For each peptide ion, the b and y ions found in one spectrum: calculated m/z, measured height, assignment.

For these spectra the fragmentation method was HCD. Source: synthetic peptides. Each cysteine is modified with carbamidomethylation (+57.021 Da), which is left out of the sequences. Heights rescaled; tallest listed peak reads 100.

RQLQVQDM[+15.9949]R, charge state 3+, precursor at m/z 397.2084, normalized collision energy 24
BEGIN PEAKS
  175.119 <3.0> y1
  199.629 <1.0> b3 2+
  263.658 <26.0> b4 2+
  283.124 <6.0> y4 2+
  285.167 <30.0> b2
  313.193 <4.0> b5 2+
  322.154 <23.0> y2
  332.658 <7.0> y5 2+
  398.251 <59.0> b3
  437.181 <42.0> y3
  526.310 <100.0> b4
  565.240 <70.0> y4
  625.378 <20.0> b5
  664.308 <31.0> y5
  792.367 <2.0> y6
END PEAKS

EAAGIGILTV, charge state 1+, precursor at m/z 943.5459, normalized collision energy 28
BEGIN PEAKS
  201.087 <2.0> b2
  219.134 <14.0> y2
  272.124 <4.0> b3
  329.146 <30.0> b4
  332.218 <10.0> y3
  442.230 <37.0> b5
  445.302 <2.0> y4
  499.251 <100.0> b6
  502.324 <7.0> y5
  612.335 <97.0> b7
  615.408 <5.0> y6
  672.429 <6.0> y7
  725.419 <32.0> b8
  743.466 <5.0> y8
  826.467 <10.0> b9
END PEAKS

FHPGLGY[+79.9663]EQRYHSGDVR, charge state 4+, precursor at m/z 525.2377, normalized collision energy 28
BEGIN PEAKS
  175.119 <3.0> y1
  274.187 <48.0> y2
  285.135 <67.0> b2
  446.236 <1.0> y4
  495.249 <1.0> y8 2+
  516.219 <1.0> y12 3+
  533.268 <5.0> y5
  553.914 <2.0> y13 3+
  559.279 <3.0> y9 2+
  605.272 <100.0> y15 3+
  670.327 <4.0> y6
  745.315 <2.0> y11 2+
  773.825 <12.0> y12 2+
  830.367 <8.0> y13 2+
  858.878 <18.0> y14 2+
END PEAKS

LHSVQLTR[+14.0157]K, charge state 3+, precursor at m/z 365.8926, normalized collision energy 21
BEGIN PEAKS
  209.642 <1.0> y3 2+
  251.150 <34.4> b2
  266.184 <3.1> y4 2+
  283.158 <7.3> b5 2+
  317.230 <2.1> y2
  330.214 <9.4> y5 2+
  338.182 <4.2> b3
  379.748 <5.2> y6 2+
  418.277 <22.9> y3
  423.264 <100.0> y7 2+
  437.251 <9.4> b4
  475.283 <1.0> b8 2+
  491.793 <68.8> y8 2+
  531.361 <28.1> y4
  565.309 <10.4> b5
  659.420 <9.4> y5
  845.520 <3.1> y7
END PEAKS